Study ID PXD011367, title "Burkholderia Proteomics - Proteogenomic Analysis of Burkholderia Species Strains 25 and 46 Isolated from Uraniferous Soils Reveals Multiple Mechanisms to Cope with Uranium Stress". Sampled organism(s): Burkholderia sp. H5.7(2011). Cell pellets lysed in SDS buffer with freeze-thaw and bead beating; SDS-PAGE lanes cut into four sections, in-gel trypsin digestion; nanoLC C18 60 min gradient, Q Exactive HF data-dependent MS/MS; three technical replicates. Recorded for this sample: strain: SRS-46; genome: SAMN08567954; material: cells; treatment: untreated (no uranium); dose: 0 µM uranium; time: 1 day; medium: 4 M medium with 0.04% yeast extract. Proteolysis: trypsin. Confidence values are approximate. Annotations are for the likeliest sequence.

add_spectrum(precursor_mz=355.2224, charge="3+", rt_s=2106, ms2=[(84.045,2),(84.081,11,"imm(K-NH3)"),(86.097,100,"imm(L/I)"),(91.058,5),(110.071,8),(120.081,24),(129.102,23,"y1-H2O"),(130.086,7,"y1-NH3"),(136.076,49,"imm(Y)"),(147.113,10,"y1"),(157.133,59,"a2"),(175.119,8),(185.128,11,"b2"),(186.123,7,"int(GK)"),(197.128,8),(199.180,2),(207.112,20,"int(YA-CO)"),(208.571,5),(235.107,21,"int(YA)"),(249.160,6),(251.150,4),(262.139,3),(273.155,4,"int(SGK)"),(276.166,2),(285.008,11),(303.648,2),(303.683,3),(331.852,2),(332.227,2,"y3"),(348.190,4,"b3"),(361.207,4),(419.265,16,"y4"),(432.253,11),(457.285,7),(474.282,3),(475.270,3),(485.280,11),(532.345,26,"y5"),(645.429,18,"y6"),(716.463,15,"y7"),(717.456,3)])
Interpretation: AIYAILSGKK
P(correct): 0.99
PTMs: none; Formula: C50H86N12O13; Intensity explained: 75%; Bond coverage: 7 of 9; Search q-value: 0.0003; Precursor neutral mass: 1062.645 Da